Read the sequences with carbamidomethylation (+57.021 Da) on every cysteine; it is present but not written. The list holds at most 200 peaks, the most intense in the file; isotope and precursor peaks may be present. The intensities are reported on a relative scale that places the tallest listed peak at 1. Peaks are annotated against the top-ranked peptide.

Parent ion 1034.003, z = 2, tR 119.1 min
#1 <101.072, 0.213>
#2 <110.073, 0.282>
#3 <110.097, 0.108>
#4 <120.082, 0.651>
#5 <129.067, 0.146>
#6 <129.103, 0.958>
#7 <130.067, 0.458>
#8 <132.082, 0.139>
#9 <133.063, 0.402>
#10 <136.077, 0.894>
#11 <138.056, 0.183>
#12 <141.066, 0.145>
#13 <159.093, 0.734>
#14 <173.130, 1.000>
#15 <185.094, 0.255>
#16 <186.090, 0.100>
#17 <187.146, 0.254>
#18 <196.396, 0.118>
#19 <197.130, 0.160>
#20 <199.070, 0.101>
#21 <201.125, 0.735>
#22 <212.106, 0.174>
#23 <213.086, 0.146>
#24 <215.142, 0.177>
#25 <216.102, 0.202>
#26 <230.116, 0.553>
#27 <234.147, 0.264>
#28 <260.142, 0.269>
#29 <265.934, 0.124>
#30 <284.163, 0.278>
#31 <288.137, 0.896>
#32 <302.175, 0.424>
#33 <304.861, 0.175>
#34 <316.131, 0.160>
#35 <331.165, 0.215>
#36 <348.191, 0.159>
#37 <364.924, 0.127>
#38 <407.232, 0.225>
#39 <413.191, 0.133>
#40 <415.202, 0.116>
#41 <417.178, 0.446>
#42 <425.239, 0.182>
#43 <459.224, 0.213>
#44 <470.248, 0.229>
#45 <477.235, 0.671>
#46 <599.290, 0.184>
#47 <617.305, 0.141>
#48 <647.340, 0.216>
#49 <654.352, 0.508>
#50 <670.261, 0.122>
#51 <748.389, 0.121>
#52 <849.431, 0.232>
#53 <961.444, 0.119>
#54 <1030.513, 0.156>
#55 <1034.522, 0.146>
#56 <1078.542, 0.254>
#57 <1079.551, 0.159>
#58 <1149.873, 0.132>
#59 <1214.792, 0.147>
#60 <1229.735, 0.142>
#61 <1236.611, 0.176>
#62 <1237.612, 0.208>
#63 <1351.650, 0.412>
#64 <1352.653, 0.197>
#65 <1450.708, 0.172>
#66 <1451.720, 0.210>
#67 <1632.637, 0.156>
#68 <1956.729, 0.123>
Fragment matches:
| m/z | ion |
|---|---|
| 234.147 | y2 +SK |
| 348.191 | y3 +N |
| 477.235 | y4 +E |
| 647.340 | y6 +GI |
| 748.389 | y7 +T |
| 849.431 | y8 +T |
| 1078.542 | y10 +TQ |
| 1236.611 | y12 +GT |
| 1351.650 | y13 +D |
| 1450.708 | y14 +V |
| 201.125 | b2 +TV |
| 302.175 | b3 +T |
| 617.305 | b5 +WE |
| 129.103 | y1-18 |
| 331.165 | y3-17 |
| 459.224 | y4-18 |
| 284.163 | b3-18 |
| 470.248 | b4-18 |
| 599.290 | b5-18 |
| 173.130 | a2 |
| 415.202 | internal-WEV |
| 417.178 | internal-TWE |
| 101.072 | immonium Q |
| 159.093 | immonium W |
| 1079.551 | y10 iso1 |
| 1237.612 | y12 iso1 |
| 1352.653 | y13 iso1 |
| 1451.720 | y14 iso1 |
Suggested sequence: TVTWEVDGTTQTTGIENSK (almost certain, 99%)
Modifications: none | Elemental formula: C87H139N23O35 | Cleavages seen: 12 of 18 | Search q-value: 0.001 | Precursor neutral mass: 2065.991 Da | Termini: one end was not made by the enzyme | Order not shown by the fragments: T1-V2, W4-E5, G8-T9, T10-Q11, G14-I15, S18-K19

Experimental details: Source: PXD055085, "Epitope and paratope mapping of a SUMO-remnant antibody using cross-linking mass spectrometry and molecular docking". Sample source (organism): Oryctolagus sp. 'Rabbit_OD'. Digest: trypsin.